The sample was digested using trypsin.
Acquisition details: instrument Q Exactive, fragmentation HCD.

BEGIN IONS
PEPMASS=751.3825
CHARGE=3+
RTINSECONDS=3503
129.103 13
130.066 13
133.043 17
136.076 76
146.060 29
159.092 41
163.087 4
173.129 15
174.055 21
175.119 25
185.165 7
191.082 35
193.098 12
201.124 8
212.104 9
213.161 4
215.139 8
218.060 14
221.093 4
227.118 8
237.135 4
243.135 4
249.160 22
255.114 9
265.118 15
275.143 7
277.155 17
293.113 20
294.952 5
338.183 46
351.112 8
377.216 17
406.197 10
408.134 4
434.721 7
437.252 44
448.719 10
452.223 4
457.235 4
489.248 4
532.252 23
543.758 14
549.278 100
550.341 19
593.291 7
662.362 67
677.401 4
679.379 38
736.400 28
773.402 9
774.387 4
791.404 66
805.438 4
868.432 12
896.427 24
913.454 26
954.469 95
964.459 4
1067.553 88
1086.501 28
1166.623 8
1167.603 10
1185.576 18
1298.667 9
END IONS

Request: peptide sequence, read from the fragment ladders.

The uncharged mass of the precursor at m/z 751.3825 (3+) is 2251.126 Da.

y ladder, read from the C-terminal end, beginning with water plus a proton (19.018):
y1 175.119: +156.101 = R
y3 452.223: +277.104 = possibly N + Y (order not shown)
y4 549.278: +97.055 = P
y5 662.362: +113.084 = L/I
y6 791.404: +129.042 = E
y7 954.469: +163.065 = Y
y8 1067.553: +113.084 = L/I
y9 1166.623: +99.070 = V
Remainder from the last y ion to MH+: 1085.51 = a stretch of undetermined residues

Take a proton (1.007) as the start and read the b series from the N-terminus:
b2 201.124: +200.117 = possibly L/I + S, or T + V (order not shown)
b3 338.183: +137.059 = H
b4 437.252: +99.069 = V
b5 550.341: +113.089 = L/I
b6 679.379: +129.038 = E
b7 736.400: +57.021 = G
b8 896.427: +160.027 = C(+57.02)
b9 1086.501: +190.074 = W(+3.99)
b10 1185.576: +99.075 = V
b11 1298.667: +113.091 = L/I

So far the sequence reads {200.117}HVLEGC[+57.0215]W[+3.9949]VLYELP{277.104}R, with masses in place of the unread parts. L stands for leucine or isoleucine, which have the same mass.

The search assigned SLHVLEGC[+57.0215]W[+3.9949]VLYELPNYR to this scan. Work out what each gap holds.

200.117: SL, 200.116 by calculation
277.104: NY, 277.106 by calculation
The whole peptide comes to 2251.110 Da, against 2251.126 measured.

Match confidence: 90%
Labelled peaks: 133.04: Imm-C(cam); 136.08: Imm-Y; 159.09: Imm-W; 173.13: a2; 175.12: y1; 185.17: internal-VL-28; 201.12: b2; 212.10: internal-PN; 213.16: internal-VL; 215.14: internal-LE-28; 218.06: internal-GC[+57.0215]; 237.14: internal-HV; 243.14: internal-LE; 249.16: internal-LY-28; 265.12: internal-YE-28; 275.14: y4^2; 277.16: internal-LY; 293.11: internal-YE; 338.18: b3; 351.11: internal-C[+57.0215]W[+3.9949]; 406.20: internal-LYE; 408.13: internal-GC[+57.0215]W[+3.9949]; 437.25: b4; 448.72: b8^2; 452.22: y3; 532.25: y4-17; 543.76: b9^2; 549.28: y4; 550.34: b5; 593.29: b10^2; 662.36: y5; 679.38: b6; 736.40: b7; 773.40: y6-18; 774.39: y6-17; 791.40: y6; 868.43: a8; 896.43: b8; 954.47: y7; 1067.55: y8; 1086.50: b9; 1166.62: y9; 1185.58: b10; 1298.67: b11